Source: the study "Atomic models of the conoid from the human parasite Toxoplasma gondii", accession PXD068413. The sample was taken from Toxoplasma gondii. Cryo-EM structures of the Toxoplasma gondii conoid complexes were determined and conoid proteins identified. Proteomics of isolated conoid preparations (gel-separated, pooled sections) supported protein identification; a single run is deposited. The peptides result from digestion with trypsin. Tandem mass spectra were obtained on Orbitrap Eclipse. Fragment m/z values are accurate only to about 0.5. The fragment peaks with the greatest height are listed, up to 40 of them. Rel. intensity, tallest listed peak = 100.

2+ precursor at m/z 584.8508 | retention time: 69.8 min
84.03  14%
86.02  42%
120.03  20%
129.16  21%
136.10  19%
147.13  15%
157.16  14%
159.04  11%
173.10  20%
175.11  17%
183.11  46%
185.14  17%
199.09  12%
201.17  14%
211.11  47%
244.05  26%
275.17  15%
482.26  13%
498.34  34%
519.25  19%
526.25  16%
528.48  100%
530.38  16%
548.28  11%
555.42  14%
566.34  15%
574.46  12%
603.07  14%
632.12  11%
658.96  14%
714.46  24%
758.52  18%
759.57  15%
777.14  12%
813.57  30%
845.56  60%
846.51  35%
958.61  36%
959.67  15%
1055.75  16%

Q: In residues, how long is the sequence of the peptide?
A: Residue count: 11.

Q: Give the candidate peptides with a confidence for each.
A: LPLSLDAIAQK, firm, 99%

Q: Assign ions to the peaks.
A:
129.16 y1-H2O
147.13 y1
183.11 a2
211.11 b2
275.17 y2
528.48 y10^2+
530.38 y5
758.52 y7
845.56 y8
846.51 y8 isotope
958.61 y9
959.67 y9 isotope
1055.75 y10

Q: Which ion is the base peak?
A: What appears at m/z 528.48 is y10^2+, namely the last 10 residues (PLSLDAIAQK), charge 2+.

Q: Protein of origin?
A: Formin FRM2 (FRM2, A0A125YM16), residues 3516 to 3526.